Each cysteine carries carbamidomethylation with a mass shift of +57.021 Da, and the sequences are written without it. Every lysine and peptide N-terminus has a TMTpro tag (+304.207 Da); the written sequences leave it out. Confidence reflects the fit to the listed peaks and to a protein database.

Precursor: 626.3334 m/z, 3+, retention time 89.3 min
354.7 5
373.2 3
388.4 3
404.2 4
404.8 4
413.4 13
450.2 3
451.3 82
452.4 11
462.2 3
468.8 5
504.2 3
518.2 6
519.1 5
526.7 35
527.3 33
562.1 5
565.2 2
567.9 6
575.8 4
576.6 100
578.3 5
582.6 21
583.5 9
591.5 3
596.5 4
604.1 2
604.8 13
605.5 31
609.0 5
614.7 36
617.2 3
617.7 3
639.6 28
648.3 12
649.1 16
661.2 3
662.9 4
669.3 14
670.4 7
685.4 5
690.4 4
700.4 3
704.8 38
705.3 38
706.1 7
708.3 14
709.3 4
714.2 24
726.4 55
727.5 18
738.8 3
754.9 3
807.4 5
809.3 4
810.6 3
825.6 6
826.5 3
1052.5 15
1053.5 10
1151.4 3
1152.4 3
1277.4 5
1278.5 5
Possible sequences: {"GWFNNEVGSMK": "99%"}
PTMs: only the fixed ones
Elemental formula: C72[13C]14H131N17[15N]4O23S
Error: -0.8 ppm
Cleavages seen: 6 of 10
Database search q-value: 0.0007
Precursor neutral mass: 1875.978 Da
Residues whose order the peaks leave open: G1-N5
Fragment annotation: 451.3 [y(1)+] | 669.3 [y(3)+] | 726.4 [y(4)+] | 825.6 [y(5)+] | 413.4 [y(5)++] | 462.2 [b(5)++] | 1052.5 [b(6)+] | 526.7 [b(6)++] | 576.6 [b(7)++] | 604.8 [b(8)++] | 648.3 [b(9)++] | 714.2 [b(10)++] | 708.3 [y(4)-H2O+] | 807.4 [y(5)-H2O+] | 704.8 [b(10)-H2O++] | 452.4 [y(1)+ M+1] | 670.4 [y(3)+ M+1] | 709.3 [y(4)-H2O+ M+1] | 727.5 [y(4)+ M+1] | 826.5 [y(5)+ M+1] | 1053.5 [b(6)+ M+1]

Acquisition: This sample is of Mus musculus origin. The sample: material: retina; mixed conditions: nine mouse strains at 4, 12 and 18 months, both sexes, plus pooled carrier channel. The digestion used trypsin. Instrument and fragmentation method: Orbitrap Eclipse, CID. Expect fragment mass errors of up to 0.5 m/z.